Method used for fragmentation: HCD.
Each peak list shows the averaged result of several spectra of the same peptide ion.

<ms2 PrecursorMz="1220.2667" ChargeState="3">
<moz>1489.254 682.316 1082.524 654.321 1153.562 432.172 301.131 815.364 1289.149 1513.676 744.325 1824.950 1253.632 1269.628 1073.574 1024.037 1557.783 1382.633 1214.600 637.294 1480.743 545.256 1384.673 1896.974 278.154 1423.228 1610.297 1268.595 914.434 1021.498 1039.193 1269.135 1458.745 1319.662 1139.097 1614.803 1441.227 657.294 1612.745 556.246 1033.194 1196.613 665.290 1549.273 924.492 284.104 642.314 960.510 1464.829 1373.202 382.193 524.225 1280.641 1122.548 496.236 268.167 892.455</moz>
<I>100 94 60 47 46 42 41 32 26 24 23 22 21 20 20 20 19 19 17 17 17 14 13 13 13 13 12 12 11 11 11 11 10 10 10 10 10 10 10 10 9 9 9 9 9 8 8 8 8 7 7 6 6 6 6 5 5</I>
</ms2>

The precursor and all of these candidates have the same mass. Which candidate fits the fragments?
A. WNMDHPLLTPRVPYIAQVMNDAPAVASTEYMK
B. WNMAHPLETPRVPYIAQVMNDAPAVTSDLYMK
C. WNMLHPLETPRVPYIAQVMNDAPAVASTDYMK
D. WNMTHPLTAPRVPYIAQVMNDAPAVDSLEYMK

C, which is WNMLHPLETPRVPYIAQVMNDAPAVASTDYMK. Matched b and y ions: 4 for A, 3 for B, 30 for C and 3 for D.

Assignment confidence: confident
Peaks accounted for: y2 278.154 | y4 556.246 | y5 657.294 | y6 744.325 | y7 815.364 | y8 914.434 | y10 1082.524 | y11 1153.562 | y12 1268.595 | y13 1382.633 | y14 1513.676 | y15 1612.745 | y23²⁺ 1269.135 | y24²⁺ 1319.662 | y27²⁺ 1489.254 | y28²⁺ 1557.783 | b2 301.131 | b3 432.172 | b4 545.256 | b5 682.316 | b7 892.455 | b8 1021.498 | b9 1122.548 | b15²⁺ 924.492 | b17²⁺ 1024.037 | b18²⁺ 1073.574 | b19²⁺ 1139.097 | b21²⁺ 1253.632 | b22²⁺ 1289.149 | b24²⁺ 1373.202 | y27-NH3²⁺ 1480.743 | y28-NH3²⁺ 1549.273 | b2-NH3 284.104 | b5-NH3 665.290 | b22-NH3²⁺ 1280.641 | a5 654.321 | p-NH3³⁺ 1214.600 | internal PAV 268.167 | internal MLH 382.193 | internal NMLH 496.236 | y23²⁺ M+1 1269.628